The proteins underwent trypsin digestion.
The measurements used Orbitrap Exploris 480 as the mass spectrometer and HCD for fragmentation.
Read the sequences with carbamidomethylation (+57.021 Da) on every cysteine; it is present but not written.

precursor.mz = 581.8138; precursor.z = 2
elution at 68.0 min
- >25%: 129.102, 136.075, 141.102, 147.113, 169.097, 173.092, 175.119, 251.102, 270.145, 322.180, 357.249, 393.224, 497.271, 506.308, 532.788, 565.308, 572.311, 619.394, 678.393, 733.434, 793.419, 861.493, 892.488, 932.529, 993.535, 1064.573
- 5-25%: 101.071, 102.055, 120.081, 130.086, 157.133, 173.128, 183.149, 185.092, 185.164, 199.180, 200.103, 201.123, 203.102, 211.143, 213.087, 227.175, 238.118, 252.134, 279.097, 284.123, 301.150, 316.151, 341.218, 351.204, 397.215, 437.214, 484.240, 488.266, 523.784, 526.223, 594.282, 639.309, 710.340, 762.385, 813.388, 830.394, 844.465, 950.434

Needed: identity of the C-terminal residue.
Arginine [R].

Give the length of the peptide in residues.
10 residues in total.

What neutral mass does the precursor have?
1161.613 Da, where the mass equals 2 times (m/z − 1.00728).

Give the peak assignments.
175.119 (y1), 393.224 (y3), 506.308 (y4), 619.394 (y5), 733.434 (y6), 861.493 (y7), 932.529 (y8), 844.465 (y7-NH3), 213.087 (b2-H2O), 284.123 (b3-H2O), 526.223 (b5-H2O), 639.309 (b6-H2O), 102.055 (a1), 203.102 (a2), 301.150 (int(TAQ)), 341.218 (int(NIL)), 101.071 (immonium Q), 120.081 (immonium F)

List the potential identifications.
ETAQNILAFR (prob. 99%)

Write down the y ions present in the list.
y1, y3, y4, y5, y6, y7 and y8.